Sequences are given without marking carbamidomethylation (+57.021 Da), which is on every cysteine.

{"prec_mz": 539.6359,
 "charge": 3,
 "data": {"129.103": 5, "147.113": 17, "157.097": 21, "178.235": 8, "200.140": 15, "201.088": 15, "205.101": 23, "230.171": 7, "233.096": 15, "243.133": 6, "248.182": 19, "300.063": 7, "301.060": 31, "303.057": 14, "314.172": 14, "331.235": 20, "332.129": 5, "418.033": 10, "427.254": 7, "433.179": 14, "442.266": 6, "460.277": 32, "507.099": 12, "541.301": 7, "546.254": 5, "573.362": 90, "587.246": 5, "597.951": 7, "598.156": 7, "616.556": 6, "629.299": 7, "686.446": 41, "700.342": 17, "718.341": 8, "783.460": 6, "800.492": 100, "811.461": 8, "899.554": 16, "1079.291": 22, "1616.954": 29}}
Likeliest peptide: TMAELTAVNILEALK
Confidence in the match: confident, 99%
Chemical formula: C71H125N17O23S
Bonds covered: 10 of 14
Precursor neutral mass: 1615.886 Da
Peaks accounted for: 129.103 y1-H2O, 147.113 y1, 201.088 internal AE, 205.101 a2, 233.096 b2, 243.133 internal EL, 314.172 internal AEL, 331.235 y3, 332.129 internal MAE, 427.254 internal ILEA, 433.179 b4, 442.266 y4-H2O, 460.277 y4, 546.254 b5, 573.362 y5, 629.299 b6-H2O, 686.446 y6, 700.342 b7-H2O, 718.341 b7, 783.460 y7-NH3, 800.492 y7, 899.554 y8

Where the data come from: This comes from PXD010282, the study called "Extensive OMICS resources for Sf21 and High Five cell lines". Species in the dataset: Spodoptera frugiperda and Trichoplusia ni. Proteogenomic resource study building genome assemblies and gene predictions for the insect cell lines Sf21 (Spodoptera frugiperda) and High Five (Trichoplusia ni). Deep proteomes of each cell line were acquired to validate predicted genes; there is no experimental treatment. Sample conditions: strain: High Five; material: cells; extract: tryptic peptides, high pH reversed-phase prefractionated; method: MaxQuant Andromeda peak list, HCD FTMS. The digesting enzyme was trypsin. The software merged each recognised isotope cluster into one peak at charge 1.